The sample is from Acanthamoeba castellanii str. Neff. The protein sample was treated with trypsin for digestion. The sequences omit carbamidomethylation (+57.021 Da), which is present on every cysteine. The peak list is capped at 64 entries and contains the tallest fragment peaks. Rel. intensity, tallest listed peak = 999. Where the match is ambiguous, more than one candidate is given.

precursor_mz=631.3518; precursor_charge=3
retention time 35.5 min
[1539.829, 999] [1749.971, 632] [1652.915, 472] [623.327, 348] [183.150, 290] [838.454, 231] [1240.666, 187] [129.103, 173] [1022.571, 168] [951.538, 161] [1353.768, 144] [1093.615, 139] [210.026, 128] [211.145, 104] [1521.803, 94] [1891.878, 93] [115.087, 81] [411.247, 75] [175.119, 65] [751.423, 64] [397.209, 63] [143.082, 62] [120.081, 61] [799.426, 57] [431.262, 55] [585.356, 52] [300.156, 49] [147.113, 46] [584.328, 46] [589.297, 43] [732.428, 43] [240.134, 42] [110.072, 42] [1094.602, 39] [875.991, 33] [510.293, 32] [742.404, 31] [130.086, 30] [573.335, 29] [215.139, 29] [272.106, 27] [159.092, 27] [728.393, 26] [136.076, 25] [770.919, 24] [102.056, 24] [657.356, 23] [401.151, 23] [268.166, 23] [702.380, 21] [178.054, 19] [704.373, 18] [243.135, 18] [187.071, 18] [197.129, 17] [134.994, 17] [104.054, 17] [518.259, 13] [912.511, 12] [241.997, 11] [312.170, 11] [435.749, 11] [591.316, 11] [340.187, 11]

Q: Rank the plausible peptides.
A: AAPLGELFAALSKPDVHR - very strong, 99%

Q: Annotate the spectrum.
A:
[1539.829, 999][y14] [1749.971, 632][y16] [1652.915, 472][y15] [623.327, 348][y5] [183.150, 290][int. PL-CO] [838.454, 231][y7] [1240.666, 187][n/a] [129.103, 173][n/a] [1022.571, 168][y9] [951.538, 161][y8] [1353.768, 144][y12] [1093.615, 139][y10] [210.026, 128][n/a] [211.145, 104][int. PL] [1521.803, 94][n/a] [1891.878, 93][n/a] [115.087, 81][a2] [411.247, 75][y3] [175.119, 65][y1] [751.423, 64][y6] [397.209, 63][int. PLGE] [143.082, 62][b2] [120.081, 61][immonium F] [799.426, 57][n/a] [431.262, 55][n/a] [585.356, 52][n/a] [300.156, 49][int. LGE] [147.113, 46][n/a] [584.328, 46][n/a] [589.297, 43][n/a] [732.428, 43][n/a] [240.134, 42][b3] [110.072, 42][immonium H] [1094.602, 39][n/a] [875.991, 33][n/a] [510.293, 32][int. PLGEL] [742.404, 31][n/a] [130.086, 30][n/a] [573.335, 29][n/a] [215.139, 29][int. EL-CO] [272.106, 27][n/a] [159.092, 27][n/a] [728.393, 26][n/a] [136.076, 25][n/a] [770.919, 24][n/a] [102.056, 24][immonium E] [657.356, 23][n/a] [401.151, 23][n/a] [268.166, 23][int. PLG] [702.380, 21][n/a] [178.054, 19][n/a] [704.373, 18][n/a] [243.135, 18][int. EL] [187.071, 18][int. GE] [197.129, 17][n/a] [134.994, 17][n/a] [104.054, 17][n/a] [518.259, 13][n/a] [912.511, 12][n/a] [241.997, 11][n/a] [312.170, 11][y5++] [435.749, 11][n/a] [591.316, 11][n/a] [340.187, 11][n/a]

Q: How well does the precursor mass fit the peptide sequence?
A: Error in ppm: +1.1 (calculated m/z 631.3511).

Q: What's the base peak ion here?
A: mz=1539.829; ion=y14; description=the last 14 residues (GELFAALSKPDVHR), charge 1+

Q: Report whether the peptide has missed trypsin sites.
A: No site was missed.

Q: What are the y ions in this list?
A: y1, y3, y5, y6, y7, y8, y9, y10, y12, y14, y15 and y16.